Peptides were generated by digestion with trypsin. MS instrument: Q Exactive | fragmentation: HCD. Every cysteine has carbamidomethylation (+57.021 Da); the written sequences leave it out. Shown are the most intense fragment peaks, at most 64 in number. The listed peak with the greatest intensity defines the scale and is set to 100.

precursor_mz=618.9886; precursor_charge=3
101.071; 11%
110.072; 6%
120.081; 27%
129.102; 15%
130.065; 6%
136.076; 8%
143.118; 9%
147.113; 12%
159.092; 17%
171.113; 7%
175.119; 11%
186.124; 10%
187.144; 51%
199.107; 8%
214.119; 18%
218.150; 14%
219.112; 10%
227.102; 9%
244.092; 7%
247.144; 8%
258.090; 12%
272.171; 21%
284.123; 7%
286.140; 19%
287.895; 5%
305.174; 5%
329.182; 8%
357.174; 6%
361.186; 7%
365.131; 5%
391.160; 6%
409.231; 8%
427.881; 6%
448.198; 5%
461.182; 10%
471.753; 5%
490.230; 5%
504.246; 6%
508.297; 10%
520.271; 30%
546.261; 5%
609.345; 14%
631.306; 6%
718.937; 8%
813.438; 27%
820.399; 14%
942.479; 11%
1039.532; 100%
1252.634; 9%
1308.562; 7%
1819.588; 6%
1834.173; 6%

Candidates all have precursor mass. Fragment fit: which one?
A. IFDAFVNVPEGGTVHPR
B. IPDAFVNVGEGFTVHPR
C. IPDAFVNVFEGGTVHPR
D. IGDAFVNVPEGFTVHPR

D, sequence IGDAFVNVPEGFTVHPR.

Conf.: almost certain
Assigned peaks: 110.072: H immonium; 120.081: F immonium; 143.118: a_2; 171.113: b_2; 175.119: y_1; 186.124: int(VN-CO); 199.107: int(PE-CO); 214.119: int(VN); 219.112: int(AF); 227.102: int(PE); 244.092: int(GDA); 247.144: int(FV); 272.171: y_2; 284.123: int(PEG); 286.140: b_3; 305.174: y_5^2+; 329.182: a_4; 357.174: b_4; 361.186: int(FVN); 391.160: int(GDAF); 409.231: y_3; 504.246: b_5; 508.297: y_4; 520.271: y_9^2+; 609.345: y_5; 631.306: int(PEGFTV); 813.438: y_7; 942.479: y_8; 1039.532: y_9; 1252.634: y_11